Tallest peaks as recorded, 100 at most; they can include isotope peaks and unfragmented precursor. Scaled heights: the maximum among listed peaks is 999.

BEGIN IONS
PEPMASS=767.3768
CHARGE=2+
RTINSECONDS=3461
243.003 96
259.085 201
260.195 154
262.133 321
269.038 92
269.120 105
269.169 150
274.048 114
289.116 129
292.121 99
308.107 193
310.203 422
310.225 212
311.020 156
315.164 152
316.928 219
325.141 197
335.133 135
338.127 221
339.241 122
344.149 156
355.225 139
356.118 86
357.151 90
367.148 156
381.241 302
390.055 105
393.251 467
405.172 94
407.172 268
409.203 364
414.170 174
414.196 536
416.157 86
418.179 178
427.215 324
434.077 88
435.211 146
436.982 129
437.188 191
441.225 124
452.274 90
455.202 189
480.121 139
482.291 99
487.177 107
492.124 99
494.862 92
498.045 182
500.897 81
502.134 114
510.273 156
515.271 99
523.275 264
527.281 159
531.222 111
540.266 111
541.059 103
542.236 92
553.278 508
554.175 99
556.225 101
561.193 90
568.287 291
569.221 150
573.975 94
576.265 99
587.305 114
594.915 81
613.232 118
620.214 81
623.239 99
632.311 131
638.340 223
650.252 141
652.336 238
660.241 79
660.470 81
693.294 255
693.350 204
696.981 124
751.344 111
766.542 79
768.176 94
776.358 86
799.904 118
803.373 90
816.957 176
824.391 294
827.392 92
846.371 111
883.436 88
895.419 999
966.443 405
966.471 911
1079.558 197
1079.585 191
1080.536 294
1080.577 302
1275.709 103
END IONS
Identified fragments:
338.127	b3-H2O
393.251	y3
407.172	internal VC(cam)F
553.278	y4
568.287	b5
638.340	y12++
652.336	y5
824.391	y7
895.419	y8
966.471	y9
1079.558	y10
Top candidate: EEPVLAAGDVC(cam)FVK (confidence 99%)
Modifications: carbamidomethylation on C11 | Precursor mass error: -10.1 ppm | Cleavages seen: 8 of 13 | Protein match: VWFD domain-containing protein (A0A516EZ46) | Precursor neutral mass: 1532.739 Da | Peptide ends: one end was not made by the enzyme | Order taken from the database: P3-V4, G8-D9, F12-K14

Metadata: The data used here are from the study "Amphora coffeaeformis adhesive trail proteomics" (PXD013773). The sample was prepared from Amphora coffeiformis. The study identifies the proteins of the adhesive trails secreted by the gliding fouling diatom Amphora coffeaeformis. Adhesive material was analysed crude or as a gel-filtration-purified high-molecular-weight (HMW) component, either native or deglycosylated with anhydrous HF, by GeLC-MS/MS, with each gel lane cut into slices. Adhesive isolated, solubilized with hydroxylamine, Superdex gel filtration for HMW component, optional anhydrous HF deglycosylation; SDS-PAGE, lanes cut into 4-10 slices, in-gel trypsin digestion; nanoLC-MS/MS on LTQ Orbitrap (180 min) or Impact HD QTOF (60 min). The sample: material: adhesive trail material; extract: purified HMW component; treatment: anhydrous HF; method: Impact HD QTOF, 60 min gradient. Digest: trypsin.